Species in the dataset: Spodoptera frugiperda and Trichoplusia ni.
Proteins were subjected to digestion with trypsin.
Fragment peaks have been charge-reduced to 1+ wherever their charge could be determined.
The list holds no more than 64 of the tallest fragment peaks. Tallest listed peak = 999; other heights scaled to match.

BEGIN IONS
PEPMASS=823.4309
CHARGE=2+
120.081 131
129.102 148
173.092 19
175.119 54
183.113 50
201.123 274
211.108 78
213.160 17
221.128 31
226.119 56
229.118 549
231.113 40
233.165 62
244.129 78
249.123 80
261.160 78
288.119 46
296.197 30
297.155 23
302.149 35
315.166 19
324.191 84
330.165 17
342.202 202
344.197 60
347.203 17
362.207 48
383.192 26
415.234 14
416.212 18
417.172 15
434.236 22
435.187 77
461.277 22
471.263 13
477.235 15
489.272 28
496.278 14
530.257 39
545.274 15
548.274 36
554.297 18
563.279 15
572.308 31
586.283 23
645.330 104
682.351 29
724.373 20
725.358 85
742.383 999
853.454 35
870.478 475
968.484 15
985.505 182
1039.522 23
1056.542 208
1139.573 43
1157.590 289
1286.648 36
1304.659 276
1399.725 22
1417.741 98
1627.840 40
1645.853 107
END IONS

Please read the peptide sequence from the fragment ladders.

At charge 2+, a precursor m/z of 823.4309 gives a neutral mass of 1644.847 Da.

Take water plus a proton (19.018) as the start and read the y series from the C-terminus:
y1 175.119: +156.101 = R
y3 347.203: +172.084 = a gap consistent with A + T
y4 434.236: +87.033 = S
y5 548.274: +114.038 = N
y6 645.330: +97.056 = P
y7 742.383: +97.053 = P
y8 870.478: +128.095 = K
y9 985.505: +115.027 = D
y10 1056.542: +71.037 = A
y11 1157.590: +101.048 = T
y12 1304.659: +147.069 = F
y13 1417.741: +113.082 = L/I
From the last y ion to the whole peptide (MH+): 228.11 = a gap consistent with D + L/I, or E + V

For the b series, read from the N-terminus and start from a proton (1.007):
b2 229.118: +228.111 = a gap consistent with D + L/I, or E + V, or M + P
b3 342.202: +113.084 = L/I
b4 489.272: +147.070 = F

Putting the steps together: <gap 228.111>LFTADKPPNS<gap 172.084>R. This is not a full sequence. Each L may be isoleucine.

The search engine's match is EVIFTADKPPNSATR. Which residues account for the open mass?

228.111: EV, 228.111 by calculation
172.084: AT, 172.085 by calculation
Total: 1644.847 Da calculated, 1644.847 Da from the precursor.

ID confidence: confident, 99%
Assigned peaks:
120.081	Imm-F
173.092	int TA
175.119	y1
201.123	a2
211.108	b2-H2O
213.160	int VI
221.128	int FT-CO
229.118	b2
231.113	int FT-H2O
233.165	int IF-CO
244.129	int DK
249.123	int FT
261.160	int IF
288.119	int TAD
315.166	int ADK
324.191	b3-H2O
342.202	b3
344.197	int IFT-H2O
347.203	y3
362.207	int IFT
416.212	int TADK
434.236	y4
435.187	int FTAD
461.277	a4
471.263	b4-H2O
489.272	b4
548.274	y5
572.308	b5-H2O
645.330	y6
724.373	y7-H2O
725.358	y7-NH3
742.383	y7
853.454	y8-NH3
870.478	y8
968.484	y9-NH3
985.505	y9
1039.522	y10-NH3
1056.542	y10
1139.573	y11-H2O
1157.590	y11
1286.648	y12-H2O
1304.659	y12
1399.725	y13-H2O
1417.741	y13
1645.853	precursor